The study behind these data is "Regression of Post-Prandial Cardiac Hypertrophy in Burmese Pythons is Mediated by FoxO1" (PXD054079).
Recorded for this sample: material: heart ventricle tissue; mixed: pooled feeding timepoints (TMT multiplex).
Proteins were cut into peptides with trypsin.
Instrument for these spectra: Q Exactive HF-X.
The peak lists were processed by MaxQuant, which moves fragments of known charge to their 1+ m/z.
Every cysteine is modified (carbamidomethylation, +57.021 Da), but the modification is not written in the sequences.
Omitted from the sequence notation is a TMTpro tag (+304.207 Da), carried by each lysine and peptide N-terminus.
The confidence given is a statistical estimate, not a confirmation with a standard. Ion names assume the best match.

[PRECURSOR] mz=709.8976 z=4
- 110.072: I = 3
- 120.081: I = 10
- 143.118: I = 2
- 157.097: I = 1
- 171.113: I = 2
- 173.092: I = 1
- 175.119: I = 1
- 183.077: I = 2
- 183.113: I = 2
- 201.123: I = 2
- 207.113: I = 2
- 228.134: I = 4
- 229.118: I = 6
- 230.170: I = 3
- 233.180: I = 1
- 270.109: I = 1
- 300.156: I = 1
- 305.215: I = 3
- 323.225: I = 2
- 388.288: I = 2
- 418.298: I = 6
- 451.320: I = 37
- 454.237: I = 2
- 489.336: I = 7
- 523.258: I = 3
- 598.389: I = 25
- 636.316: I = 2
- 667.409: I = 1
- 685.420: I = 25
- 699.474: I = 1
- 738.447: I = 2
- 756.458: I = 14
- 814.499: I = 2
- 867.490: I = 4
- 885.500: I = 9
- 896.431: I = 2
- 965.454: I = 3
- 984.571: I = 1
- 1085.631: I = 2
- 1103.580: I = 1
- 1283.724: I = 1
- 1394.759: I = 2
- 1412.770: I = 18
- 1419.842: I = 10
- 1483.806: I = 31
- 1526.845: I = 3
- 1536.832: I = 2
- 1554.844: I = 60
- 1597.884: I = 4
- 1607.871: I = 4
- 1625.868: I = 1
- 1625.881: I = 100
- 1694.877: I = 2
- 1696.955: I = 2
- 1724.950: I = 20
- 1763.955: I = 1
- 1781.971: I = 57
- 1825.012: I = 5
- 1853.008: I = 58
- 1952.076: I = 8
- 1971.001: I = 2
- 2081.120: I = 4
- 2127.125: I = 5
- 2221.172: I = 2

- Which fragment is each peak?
  - y(1), 451.320
- y(2), 598.389
- y(3), 685.420
- y(4), 756.458
- y(5), 885.500
- y(6), 984.571
- b(1), 418.298
- b(2), 489.336
- b(4), 699.474
- b(5), 814.499
- b(7), 1085.631
- b(9), 1283.724
- b(10), 1412.770
- b(11), 1483.806
- b(12), 1554.844
- b(13), 1625.881
- b(14), 1724.950
- b(15), 1781.971
- b(16), 1853.008
- b(17), 1952.076
- b(18), 2081.120
- y(3)-H2O, 667.409
- y(4)-H2O, 738.447
- y(5)-H2O, 867.490
- b(10)-H2O, 1394.759
- b(12)-H2O, 1536.832
- b(13)-H2O, 1607.871
- b(15)-H2O, 1763.955
- b(20)-H2O, 2221.172
- a(12), 1526.845
- a(13), 1597.884
- a(14), 1696.955
- a(16), 1825.012
- internal-AV-CO, 143.118
- internal-VG, 157.097
- internal-AV, 171.113
- internal-LN[+0.9840]-CO, 201.123
- internal-AVG, 228.134
- internal-LN[+0.9840], 229.118
- internal-AVE, 300.156
- immonium F, 120.081
- cleaved tag, 305.215

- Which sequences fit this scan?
  - LAPLN[+0.9840]RDPTEAAAVGAVEASFK (confidence 98%)

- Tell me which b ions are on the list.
  b1, b2, b4, b5, b7, b9, b10, b11, b12, b13, b14, b15, b16, b17 and b18.

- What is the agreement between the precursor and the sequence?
  The m/z calculates to 709.8980, so the error is -0.5 ppm.